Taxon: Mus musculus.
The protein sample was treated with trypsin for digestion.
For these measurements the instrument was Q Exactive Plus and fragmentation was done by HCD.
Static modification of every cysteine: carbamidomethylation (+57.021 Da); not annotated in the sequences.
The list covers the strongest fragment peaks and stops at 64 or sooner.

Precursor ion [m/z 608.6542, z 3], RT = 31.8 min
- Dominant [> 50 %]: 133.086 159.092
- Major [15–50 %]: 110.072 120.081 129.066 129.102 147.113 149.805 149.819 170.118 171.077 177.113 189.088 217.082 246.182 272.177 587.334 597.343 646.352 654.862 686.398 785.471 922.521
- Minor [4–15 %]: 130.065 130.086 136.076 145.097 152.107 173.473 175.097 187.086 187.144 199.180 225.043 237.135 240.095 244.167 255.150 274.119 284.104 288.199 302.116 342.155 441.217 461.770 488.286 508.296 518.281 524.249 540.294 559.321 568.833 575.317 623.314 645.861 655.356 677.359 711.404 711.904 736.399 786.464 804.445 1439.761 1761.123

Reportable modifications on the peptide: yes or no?
Yes, this peptide carries hydroxyisobutyrylation on K7.

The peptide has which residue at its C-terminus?
Lysine [K].

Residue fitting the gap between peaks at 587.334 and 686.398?
Between the peaks lies a gap of 99.064, matching valine (V), for which the residue mass is 99.068.

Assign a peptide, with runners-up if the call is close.
1. TDWLDGK(+86.04)HVVFGHVK, 90%

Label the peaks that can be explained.
imm. H 110.072
imm. F 120.081
y1-H2O 129.102
y1-NH3 130.086
y1 147.113
imm. W 159.092
a2 189.088
b2 217.082
internal HV 237.135
y2 246.182
internal DW-CO 274.119
internal DW 302.116
internal FGH 342.155
y8 2+ 461.770
internal DGK(+86.04)H 524.249
y9 2+ 568.833
y5 587.334
y10 2+ 597.343
y11-H2O 2+ 645.861
y11-NH3 2+ 646.352
y11 2+ 654.862
y6 686.398
y12 2+ 711.404
y12 2+ iso1 711.904
y7 785.471
y13 2+ 804.445
y8 922.521

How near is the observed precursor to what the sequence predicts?
Taking 608.6528 as the calculated m/z, the error equals +2.3 ppm.

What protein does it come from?
Peptidyl-prolyl cis-trans isomerase F, mitochondrial (Ppif, Q99KR7), residues 160 to 174.